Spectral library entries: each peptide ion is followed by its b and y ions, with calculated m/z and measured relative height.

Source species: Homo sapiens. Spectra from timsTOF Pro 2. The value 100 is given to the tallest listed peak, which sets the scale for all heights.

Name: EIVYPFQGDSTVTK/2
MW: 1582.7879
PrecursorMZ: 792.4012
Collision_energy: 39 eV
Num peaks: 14
243.134 45 b2
342.202 100 b3
505.266 49 b4
535.309 41 y5
602.318 41 b5
650.336 43 y6
707.357 46 y7
749.387 37 b6
835.416 47 y8
877.445 42 b7
982.484 32 y9
1079.537 25 y10
1242.600 26 y11
1341.668 15 y12

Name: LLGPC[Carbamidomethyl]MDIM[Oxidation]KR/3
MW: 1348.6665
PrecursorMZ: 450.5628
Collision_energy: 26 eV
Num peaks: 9
227.175 41 b2
450.249 76 y3
533.746 48 y8(2+)
562.256 100 y9(2+)
563.333 50 y4
618.799 55 y10(2+)
678.360 31 y5
809.401 32 y6
969.431 65 y7

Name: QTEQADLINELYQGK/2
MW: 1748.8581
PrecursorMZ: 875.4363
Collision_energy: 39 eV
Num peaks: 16
332.193 100 y3
359.156 91 b3
487.215 33 b4
495.256 54 y4
558.252 70 b5
608.340 92 y5
673.279 90 b6
737.383 57 y6
786.363 82 b7
851.426 77 y7
899.447 43 b8
964.510 56 y8
1013.490 46 b9
1077.594 40 y9
1192.621 58 y10
1391.717 54 y12